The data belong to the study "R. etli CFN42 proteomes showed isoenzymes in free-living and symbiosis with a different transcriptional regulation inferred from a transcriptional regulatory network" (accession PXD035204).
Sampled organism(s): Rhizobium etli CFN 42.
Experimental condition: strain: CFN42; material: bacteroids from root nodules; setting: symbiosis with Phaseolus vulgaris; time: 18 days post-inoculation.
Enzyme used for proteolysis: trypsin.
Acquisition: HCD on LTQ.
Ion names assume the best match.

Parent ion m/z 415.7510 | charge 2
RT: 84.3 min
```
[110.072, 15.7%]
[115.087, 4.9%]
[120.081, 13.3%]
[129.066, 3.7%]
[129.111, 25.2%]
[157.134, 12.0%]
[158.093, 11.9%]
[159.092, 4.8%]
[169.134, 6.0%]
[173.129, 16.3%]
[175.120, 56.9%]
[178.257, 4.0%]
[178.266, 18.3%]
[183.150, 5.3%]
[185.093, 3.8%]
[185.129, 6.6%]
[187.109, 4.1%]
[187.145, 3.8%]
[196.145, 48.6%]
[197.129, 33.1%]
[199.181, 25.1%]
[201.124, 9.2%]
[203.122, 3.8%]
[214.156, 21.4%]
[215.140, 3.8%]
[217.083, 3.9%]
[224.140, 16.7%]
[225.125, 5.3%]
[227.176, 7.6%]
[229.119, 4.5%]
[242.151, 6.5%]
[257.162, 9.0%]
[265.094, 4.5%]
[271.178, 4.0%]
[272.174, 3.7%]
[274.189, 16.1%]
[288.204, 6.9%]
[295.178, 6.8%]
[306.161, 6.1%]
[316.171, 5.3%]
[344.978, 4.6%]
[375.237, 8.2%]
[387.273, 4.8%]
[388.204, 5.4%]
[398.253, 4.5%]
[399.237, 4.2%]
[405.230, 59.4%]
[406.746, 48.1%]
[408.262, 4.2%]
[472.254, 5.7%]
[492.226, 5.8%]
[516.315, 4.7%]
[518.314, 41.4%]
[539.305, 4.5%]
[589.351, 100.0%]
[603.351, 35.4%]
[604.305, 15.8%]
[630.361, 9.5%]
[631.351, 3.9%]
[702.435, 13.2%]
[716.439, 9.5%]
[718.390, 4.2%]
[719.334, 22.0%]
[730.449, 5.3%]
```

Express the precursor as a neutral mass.
Result 829.487 Da; calc: (m/z − 1.00728) × 2.

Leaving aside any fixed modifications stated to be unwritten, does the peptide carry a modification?
The answer is no.

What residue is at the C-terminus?
Residue: arginine (R).

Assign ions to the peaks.
589.351 y5
405.230 y3
175.120 y1
406.746 precursor-H2O(2+)
518.314 y4
214.156 a2
224.140 b2-H2O
274.189 y2
702.435 y6
157.134 LA-CO internal
158.093 y1-NH3
257.162 y2-NH3
295.178 y5(2+)
185.129 LA internal
242.151 b2
388.204 y3-NH3
316.171 ALM internal
225.125 b2-NH3
539.305 b5-H2O
408.262 b4-H2O

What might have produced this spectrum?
{"QLALMVR": "99%"}

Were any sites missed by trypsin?
The peptide contains none.

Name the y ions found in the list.
y1, y2, y3, y4, y5 and y6.

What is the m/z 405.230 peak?
m/z 405.230 is labelled y3, which refers to the last 3 residues (MVR), charge 1+.